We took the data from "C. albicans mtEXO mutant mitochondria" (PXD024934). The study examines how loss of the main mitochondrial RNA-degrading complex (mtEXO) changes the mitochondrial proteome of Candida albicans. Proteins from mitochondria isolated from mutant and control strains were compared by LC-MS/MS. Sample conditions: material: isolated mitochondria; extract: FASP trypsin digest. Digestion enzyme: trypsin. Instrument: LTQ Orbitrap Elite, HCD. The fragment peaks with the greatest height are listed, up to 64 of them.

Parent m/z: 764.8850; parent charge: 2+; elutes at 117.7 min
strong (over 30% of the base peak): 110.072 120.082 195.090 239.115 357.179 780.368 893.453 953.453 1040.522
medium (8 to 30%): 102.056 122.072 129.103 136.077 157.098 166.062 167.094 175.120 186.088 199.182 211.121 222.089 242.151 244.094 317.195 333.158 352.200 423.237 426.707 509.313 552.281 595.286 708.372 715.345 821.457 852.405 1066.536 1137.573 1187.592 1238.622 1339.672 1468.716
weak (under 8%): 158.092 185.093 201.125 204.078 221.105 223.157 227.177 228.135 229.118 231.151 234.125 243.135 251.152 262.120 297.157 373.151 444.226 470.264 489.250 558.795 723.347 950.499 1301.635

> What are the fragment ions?
102.056 is imm. E, 120.082 is imm. F, 129.103 is a2, 136.077 is imm. Y, 157.098 is b2, 158.092 is y1-17, 175.120 is y1, 228.135 is b3, 317.195 is y3, 333.158 is int. ANF, 489.250 is b5, 723.347 is y6, 780.368 is y7, 893.453 is y8, 1040.522 is y9, 1187.592 is y10, 1301.635 is y11

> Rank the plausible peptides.
GVANFFLGNYEAAR [very strong, 99%]
Likely co-fragmented peptide: THLQDLIETTALTHYETFR, 3+, precursor 763.73. Ions: 239.115 is b2, 352.200 is b3, 423.237 is y3, 552.281 is y4, 595.286 is b5, 708.372 is b6, 715.345 is y5, 821.457 is b7, 852.405 is y6, 950.499 is b8, 953.453 is y7, 1066.536 is y8, 1137.573 is y9, 1238.622 is y10, 1339.672 is y11, 1468.716 is y12